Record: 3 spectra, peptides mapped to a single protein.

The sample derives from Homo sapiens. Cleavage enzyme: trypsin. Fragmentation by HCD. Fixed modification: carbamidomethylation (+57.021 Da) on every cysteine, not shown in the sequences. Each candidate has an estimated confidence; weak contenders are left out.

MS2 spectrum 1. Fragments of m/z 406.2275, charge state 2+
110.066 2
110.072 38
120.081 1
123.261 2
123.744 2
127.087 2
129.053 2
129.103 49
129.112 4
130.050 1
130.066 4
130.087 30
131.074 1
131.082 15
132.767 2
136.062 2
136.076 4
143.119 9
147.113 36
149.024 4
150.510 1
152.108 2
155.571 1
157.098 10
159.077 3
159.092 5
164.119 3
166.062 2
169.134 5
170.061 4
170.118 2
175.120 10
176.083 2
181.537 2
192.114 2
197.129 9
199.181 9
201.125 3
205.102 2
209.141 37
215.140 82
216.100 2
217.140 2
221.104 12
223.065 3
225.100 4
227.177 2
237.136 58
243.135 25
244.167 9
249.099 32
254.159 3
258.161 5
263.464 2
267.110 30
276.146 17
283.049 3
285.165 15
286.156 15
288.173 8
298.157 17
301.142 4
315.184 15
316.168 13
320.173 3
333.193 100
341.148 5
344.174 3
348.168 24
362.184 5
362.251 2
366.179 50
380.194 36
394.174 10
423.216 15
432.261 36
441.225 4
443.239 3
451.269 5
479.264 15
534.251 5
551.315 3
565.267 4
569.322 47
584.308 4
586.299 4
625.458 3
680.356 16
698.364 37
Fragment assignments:
Imm-H	110.072
y1-18	129.103
y1-17	130.087
y1	147.113
Imm-W	159.092
int. HV-28	209.141
a2	215.140
int. HV	237.136
b2	243.135
int. EH-18	249.099
int. VW-28	258.161
int. EH	267.110
y4^2	285.165
int. VW	286.156
y2-18	315.184
y2-17	316.168
y2	333.193
int. EHV-18	348.168
b3-18	362.184
int. EHV	366.179
b3	380.194
int. HVW	423.216
y3	432.261
a4	451.269
b4	479.264
y4-18	551.315
y4	569.322
y5-18	680.356
y5	698.364
Assignment: IEHVWK (98%)

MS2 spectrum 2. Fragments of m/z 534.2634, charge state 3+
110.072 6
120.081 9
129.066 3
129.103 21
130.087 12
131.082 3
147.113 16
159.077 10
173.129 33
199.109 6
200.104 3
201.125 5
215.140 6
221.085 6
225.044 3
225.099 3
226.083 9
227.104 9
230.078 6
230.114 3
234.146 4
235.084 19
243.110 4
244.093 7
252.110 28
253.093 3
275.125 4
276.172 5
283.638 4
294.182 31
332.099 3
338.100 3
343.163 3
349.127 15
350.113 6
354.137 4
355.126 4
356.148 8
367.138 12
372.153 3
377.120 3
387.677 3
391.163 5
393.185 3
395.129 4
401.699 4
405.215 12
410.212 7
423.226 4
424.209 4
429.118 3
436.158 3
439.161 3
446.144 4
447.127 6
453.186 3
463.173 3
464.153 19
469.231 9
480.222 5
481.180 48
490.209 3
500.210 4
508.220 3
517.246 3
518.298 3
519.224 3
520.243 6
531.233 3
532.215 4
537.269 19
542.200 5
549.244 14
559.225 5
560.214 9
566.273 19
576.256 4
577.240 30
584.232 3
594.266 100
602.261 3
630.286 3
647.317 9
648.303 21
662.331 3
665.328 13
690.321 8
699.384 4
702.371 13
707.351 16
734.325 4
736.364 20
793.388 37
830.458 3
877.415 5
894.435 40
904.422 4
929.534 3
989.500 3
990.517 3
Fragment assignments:
Imm-H	110.072
Imm-F	120.081
int. GA	129.066
y1-18	129.103
y1-17	130.087
int. TG-28	131.082
y1	147.113
int. TG	159.077
int. AQ	200.104
int. LT	215.140
int. HD-28	225.099
int. NE-18	226.083
int. DN	230.078
int. TGA	230.114
b2-17	235.084
int. QN	243.110
int. NE	244.093
b2	252.110
int. HD	253.093
y2-18	276.172
y2	294.182
int. DNL	343.163
b3-18	349.127
b3-17	350.113
b3	367.138
int. QNE	372.153
int. NEF	391.163
y3-18	405.215
y3	423.226
b8-18^2	424.209
a4	453.186
b4-18	463.173
b4-17	464.153
int. HDNL	480.222
b4	481.180
int. QNEF	519.224
y4-17	520.243
y4	537.269
a5	566.273
b5-18	576.256
b5-17	577.240
b5	594.266
y5-18	647.317
y5-17	648.303
y5	665.328
b6-17	690.321
b6	707.351
y6	736.364
y7	793.388
y8-17	877.415
y8	894.435
Assignment: NHDNLLTGAQNEFK (99%)

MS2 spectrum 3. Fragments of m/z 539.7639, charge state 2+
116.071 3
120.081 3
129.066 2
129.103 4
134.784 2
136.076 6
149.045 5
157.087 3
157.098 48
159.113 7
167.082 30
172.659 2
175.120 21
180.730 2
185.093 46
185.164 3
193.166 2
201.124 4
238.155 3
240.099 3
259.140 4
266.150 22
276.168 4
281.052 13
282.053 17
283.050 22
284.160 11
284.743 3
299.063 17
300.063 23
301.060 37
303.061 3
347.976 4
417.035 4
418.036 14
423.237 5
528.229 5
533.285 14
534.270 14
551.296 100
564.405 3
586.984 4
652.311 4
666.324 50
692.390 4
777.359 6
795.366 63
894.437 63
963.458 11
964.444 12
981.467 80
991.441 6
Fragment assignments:
Imm-F	120.081
a2	157.098
b2-18	167.082
y1	175.120
b2	185.093
y2-17	259.140
b3-18	266.150
y2	276.168
b3	284.160
y3	423.237
b5	528.229
y4-18	533.285
y4-17	534.270
y4	551.296
y5	666.324
y6-18	777.359
y6	795.366
y7	894.437
y8-18	963.458
y8-17	964.444
y8	981.467
Assignment: PSVEDQFTR (99%)

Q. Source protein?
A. Synaptonemal complex protein 3 (SYCP3, Q8IZU3).

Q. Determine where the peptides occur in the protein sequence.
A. PSVEDQFTR (15-23), IEHVWK (107-112), NHDNLLTGAQNEFK (192-205).

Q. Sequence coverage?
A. That is 29 of 236 residues, so 12%.